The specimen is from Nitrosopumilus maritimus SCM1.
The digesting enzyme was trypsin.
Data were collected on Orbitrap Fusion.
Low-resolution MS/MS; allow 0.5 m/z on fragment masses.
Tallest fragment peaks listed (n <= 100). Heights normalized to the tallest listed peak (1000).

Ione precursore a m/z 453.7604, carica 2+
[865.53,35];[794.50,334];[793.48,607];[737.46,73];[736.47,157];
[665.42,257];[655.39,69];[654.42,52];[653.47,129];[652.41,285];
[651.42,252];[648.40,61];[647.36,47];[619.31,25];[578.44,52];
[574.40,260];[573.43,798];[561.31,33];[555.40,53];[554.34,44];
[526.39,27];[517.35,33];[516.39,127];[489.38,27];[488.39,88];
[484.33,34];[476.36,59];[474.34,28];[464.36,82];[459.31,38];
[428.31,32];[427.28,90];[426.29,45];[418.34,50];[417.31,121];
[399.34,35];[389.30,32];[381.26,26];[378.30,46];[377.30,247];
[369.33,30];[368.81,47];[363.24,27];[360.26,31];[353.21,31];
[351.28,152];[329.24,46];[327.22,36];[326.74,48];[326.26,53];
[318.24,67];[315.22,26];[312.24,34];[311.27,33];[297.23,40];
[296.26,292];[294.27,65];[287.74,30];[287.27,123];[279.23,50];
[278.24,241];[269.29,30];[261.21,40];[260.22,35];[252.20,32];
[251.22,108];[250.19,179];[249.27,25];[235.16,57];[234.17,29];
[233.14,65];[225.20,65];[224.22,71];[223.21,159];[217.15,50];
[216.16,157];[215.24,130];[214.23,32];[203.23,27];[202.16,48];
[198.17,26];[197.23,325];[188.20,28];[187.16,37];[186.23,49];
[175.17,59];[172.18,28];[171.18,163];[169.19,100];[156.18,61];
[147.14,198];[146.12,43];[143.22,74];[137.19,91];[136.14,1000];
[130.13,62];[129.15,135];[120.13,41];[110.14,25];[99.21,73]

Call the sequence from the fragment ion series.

The precursor has m/z 453.7604 and charge 2+, which gives a neutral mass of 905.506 Da.

In the y series, reading runs from the C-terminus and begins at water plus a proton (19.018):
y1 147.14: +128.12 = K/Q
y2 278.24: +131.10 = M
y3 377.30: +99.06 = V
y4 476.36: +99.06 = V
y5 573.43: +97.07 = P
y6 736.47: +163.04 = Y
y7 793.48: +57.01 = G
Spacing between the final y ion and MH+: 113.03 = L/I

The match is IGYPVVMK (calculated mass 905.504 Da). Telling L from I or K from Q takes more than these masses.

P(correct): 99%
Fragment assignments:
- imm Y, 136.14
- y5, 573.43
- y7, 793.48
- y7 isotope, 794.50
- y5 isotope, 574.40
- y3, 377.30
- y2, 278.24
- y1, 147.14
- b2, 171.18
- y6, 736.47
- y1-H2O, 129.15
- y5++, 287.27
- a2, 143.22
- y6 isotope, 737.46
- y4, 476.36
- y3 isotope, 378.30
- y2-NH3, 261.21
- y4-NH3, 459.31
- y2-H2O, 260.22